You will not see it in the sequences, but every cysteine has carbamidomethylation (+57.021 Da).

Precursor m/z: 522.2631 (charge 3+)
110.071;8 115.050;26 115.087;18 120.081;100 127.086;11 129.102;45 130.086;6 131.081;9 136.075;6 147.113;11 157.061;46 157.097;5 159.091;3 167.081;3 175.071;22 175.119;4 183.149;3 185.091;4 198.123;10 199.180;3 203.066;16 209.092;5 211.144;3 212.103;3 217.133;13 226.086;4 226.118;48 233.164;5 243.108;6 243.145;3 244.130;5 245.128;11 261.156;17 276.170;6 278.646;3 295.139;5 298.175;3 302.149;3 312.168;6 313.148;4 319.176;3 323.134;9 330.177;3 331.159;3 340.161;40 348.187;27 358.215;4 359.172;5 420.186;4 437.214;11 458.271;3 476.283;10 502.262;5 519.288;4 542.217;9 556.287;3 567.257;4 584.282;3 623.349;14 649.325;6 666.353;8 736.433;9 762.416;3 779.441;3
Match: SDPQNPFIFK[Carbamyl]SNK (good, 90%)
Molecular formula: C70H105N19O22; Calculated monoisotopic mass: 1563.7682 Da; Mass error: -0.4 ppm; Precursor neutral mass: 1563.767 Da; Stretches of unproven order: S1-D2, P3-N5, P6-F7
Peaks accounted for: 120.08 is immonium F, 129.10 is y1-H2O, 340.16 is internal-PQN, 348.19 is y3, 175.07 is a2, 261.16 is y2, 203.07 is b2, 147.11 is y1, 437.21 is internal-PQNP, 131.08 is y2++, 542.22 is b5, 666.35 is y5, 130.09 is y1-NH3, 649.33 is y5-NH3, 359.17 is internal-NPF, 502.26 is y4-NH3, 244.13 is y2-NH3, 519.29 is y4, 779.44 is y6, 584.28 is internal-PQNPF, 330.18 is y3-H2O, 762.42 is y6-NH3, 331.16 is y3-NH3, 243.15 is y2-H2O

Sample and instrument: The digest was prepared with trypsin. Note that fragmentation was by HCD.